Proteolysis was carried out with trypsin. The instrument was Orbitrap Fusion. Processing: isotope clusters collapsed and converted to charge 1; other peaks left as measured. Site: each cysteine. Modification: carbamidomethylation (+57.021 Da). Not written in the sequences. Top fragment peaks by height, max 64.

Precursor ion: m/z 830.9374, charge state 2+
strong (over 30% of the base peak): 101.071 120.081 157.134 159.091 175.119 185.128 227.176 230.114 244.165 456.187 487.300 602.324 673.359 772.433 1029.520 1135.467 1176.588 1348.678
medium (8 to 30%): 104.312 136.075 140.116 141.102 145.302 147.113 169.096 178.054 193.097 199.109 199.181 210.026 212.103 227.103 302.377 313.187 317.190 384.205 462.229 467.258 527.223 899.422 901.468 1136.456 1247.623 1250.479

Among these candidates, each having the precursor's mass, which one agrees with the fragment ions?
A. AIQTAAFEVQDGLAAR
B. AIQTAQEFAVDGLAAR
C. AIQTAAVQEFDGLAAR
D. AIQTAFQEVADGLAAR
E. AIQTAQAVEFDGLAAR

Candidate D. How many b and y ions does each candidate match? 9 for A, 10 for B, 9 for C, 13 for D and 9 for E.

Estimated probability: 99%
Ions assigned: 101.071 immonium Q | 120.081 immonium F | 157.134 a2 | 175.119 y1 | 185.128 b2 | 212.103 int. QT-18 | 230.114 int. QT | 313.187 b3 | 317.190 y3 | 467.258 b5-18 | 487.300 y5 | 602.324 y6 | 673.359 y7 | 772.433 y8 | 901.468 y9 | 1029.520 y10 | 1176.588 y11 | 1247.623 y12 | 1348.678 y13